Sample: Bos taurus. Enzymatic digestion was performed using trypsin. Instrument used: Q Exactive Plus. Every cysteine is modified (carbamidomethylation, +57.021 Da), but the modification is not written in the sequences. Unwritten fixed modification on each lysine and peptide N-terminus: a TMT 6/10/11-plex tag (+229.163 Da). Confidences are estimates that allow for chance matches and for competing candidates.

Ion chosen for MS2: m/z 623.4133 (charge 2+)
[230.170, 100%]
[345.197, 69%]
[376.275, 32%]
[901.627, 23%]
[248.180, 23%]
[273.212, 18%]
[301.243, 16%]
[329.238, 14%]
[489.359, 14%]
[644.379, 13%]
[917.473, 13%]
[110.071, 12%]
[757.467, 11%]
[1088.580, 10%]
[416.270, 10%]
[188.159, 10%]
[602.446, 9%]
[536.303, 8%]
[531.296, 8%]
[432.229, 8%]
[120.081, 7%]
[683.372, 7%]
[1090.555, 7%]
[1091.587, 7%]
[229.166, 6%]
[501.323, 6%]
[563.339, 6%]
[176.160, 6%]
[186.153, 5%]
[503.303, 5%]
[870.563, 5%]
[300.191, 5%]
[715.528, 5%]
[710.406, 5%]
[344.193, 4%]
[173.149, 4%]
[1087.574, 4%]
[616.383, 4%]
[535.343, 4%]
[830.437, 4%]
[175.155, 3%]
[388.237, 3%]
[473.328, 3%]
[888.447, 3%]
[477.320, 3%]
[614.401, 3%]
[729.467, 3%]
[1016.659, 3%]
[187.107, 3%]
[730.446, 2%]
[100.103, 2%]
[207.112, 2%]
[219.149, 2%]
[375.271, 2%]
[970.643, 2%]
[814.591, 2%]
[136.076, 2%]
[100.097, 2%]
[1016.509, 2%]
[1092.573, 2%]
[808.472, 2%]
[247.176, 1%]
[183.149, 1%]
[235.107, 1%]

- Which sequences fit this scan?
  * N[+0.9840]SVLLIK (almost certain, 99%)

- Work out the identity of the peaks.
  230.170 (intact tag) | 300.191 (int. SVL) | 345.197 (b1) | 376.275 (y1) | 432.229 (b2) | 489.359 (y2) | 503.303 (a3) | 531.296 (b3) | 602.446 (y3) | 614.401 (p-H2O^2+) | 616.383 (a4) | 644.379 (b4) | 715.528 (y4) | 729.467 (a5) | 757.467 (b5) | 814.591 (y5) | 901.627 (y6)

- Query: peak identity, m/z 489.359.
  The peak at m/z 489.359 is the ion y2, which here means the last 2 residues (IK), charge 1+.

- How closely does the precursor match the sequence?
  Using the theoretical m/z of 623.4128, one obtains an error of +0.9 ppm.

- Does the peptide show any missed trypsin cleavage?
  The peptide contains none.